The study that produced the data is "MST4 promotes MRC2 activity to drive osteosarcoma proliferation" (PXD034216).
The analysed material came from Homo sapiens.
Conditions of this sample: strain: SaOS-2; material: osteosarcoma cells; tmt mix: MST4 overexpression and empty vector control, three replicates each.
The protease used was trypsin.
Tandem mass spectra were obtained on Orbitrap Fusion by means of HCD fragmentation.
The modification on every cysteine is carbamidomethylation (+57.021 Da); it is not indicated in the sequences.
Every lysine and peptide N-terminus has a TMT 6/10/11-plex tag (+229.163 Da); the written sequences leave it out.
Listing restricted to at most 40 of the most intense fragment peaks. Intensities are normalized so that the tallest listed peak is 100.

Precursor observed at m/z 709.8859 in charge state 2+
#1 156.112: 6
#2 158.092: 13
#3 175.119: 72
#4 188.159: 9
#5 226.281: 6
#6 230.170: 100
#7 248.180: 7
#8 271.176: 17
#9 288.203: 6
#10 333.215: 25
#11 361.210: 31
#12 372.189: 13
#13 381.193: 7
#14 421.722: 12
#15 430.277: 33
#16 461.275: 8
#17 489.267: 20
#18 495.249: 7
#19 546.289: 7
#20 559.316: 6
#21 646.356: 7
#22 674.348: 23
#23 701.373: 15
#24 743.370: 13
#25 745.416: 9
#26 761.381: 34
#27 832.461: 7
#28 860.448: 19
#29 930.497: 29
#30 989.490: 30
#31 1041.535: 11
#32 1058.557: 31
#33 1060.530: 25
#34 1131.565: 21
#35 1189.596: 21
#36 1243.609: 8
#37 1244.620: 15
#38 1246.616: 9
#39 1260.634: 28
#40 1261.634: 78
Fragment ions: 158.092 = y1-NH3 | 175.119 = y1 | 230.170 = whole tag | 271.176 = y2-NH3 | 288.203 = y2 | 333.215 = a1 | 361.210 = b1 | 372.189 = int(GQSV) | 430.277 = y4 | 461.275 = a2 | 489.267 = b2 | 546.289 = b3 | 559.316 = y5 | 646.356 = a4 | 674.348 = b4 | 701.373 = prec-NH3(2+) | 743.370 = b5-H2O | 745.416 = y7 | 761.381 = b5 | 860.448 = b6 | 930.497 = y9 | 989.490 = b7 | 1041.535 = y10-NH3 | 1058.557 = y10 | 1060.530 = b8 | 1131.565 = b9
Best match: MQGQSVEAALR (confident)
Formula: C56[13C]4H104N17[15N]O19S | Precursor error: +1.6 ppm | Matched intensity: 74% | Bond coverage: 10 of 10 | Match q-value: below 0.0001 | Source protein: NF-kappa-B essential modulator (IKBKG, Q9Y6K9) | Observed mass: 1417.757 Da